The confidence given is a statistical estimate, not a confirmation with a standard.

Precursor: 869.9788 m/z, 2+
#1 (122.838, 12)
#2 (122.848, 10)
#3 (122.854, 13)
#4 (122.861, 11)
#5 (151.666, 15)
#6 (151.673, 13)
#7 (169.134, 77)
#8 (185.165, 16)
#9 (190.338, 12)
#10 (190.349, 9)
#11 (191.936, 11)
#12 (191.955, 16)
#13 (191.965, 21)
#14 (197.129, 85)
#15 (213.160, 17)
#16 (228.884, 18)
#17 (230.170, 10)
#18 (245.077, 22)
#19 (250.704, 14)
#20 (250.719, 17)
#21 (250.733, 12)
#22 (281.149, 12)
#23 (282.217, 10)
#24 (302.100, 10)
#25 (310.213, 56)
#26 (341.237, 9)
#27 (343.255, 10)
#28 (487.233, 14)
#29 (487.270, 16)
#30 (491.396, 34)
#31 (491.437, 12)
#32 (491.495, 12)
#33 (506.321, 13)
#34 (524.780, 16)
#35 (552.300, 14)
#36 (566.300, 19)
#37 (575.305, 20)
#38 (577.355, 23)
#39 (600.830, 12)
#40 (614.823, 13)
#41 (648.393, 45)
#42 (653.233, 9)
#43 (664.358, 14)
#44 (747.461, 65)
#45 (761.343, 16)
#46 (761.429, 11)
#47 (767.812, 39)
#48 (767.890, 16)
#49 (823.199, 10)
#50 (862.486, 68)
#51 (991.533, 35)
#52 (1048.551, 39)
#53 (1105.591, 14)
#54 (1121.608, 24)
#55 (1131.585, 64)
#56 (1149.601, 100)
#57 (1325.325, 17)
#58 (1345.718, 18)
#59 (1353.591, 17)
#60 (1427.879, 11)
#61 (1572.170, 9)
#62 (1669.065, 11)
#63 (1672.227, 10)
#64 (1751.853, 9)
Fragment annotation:
m/z 281.149: y2 +VY
m/z 343.255: b1 +(+229.16)-L
m/z 506.321: b2 +Y
m/z 577.355: b3 +A
m/z 648.393: b4 +A
m/z 747.461: b5 +V
m/z 862.486: b6 +D
m/z 991.533: b7 +E
m/z 1048.551: b8 +G
m/z 1149.601: b9 +T
m/z 1345.718: b11 +PV
m/z 1131.585: b9-H2O
m/z 1121.608: a9
m/z 302.100: int(DEG)
m/z 310.213: int(PVI)
m/z 230.170: tag ion
Matches:
#1 (+229.16)-LYAAVDEGTPVIVY (prob. 99%)
Elemental formula: C79[13C]4H128N15[15N]O24; Theoretical neutral mass: 1737.9392 Da; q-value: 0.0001; Neutral mass: 1737.943 Da; Residues the ladder does not order: P10-V11, V13-Y14

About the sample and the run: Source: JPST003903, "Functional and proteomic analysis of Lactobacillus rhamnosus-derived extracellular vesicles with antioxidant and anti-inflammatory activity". The origin of the sample is Lacticaseibacillus rhamnosus. The study compares the proteomes of naturally secreted extracellular vesicles (EVs) and artificially generated cell-derived vesicles (CDVs) from a water kefir isolate of Lactobacillus rhamnosus. The vesicle types were also compared in antioxidant and anti-inflammatory cell assays. Six samples were TMT 6-plex labelled and pooled into one LC-MS/MS run. The sample: strain: BS-Pro-8 (KCTC 15876BP); material: bacterial vesicles (extracellular vesicles and cell-derived vesicles, pooled); method: TMT 6-plex, nano-LC C18, Orbitrap Exploris 480; tmt channels: extracellular vesicles and cell-derived vesicles. Protease: trypsin. Fragmentation: HCD.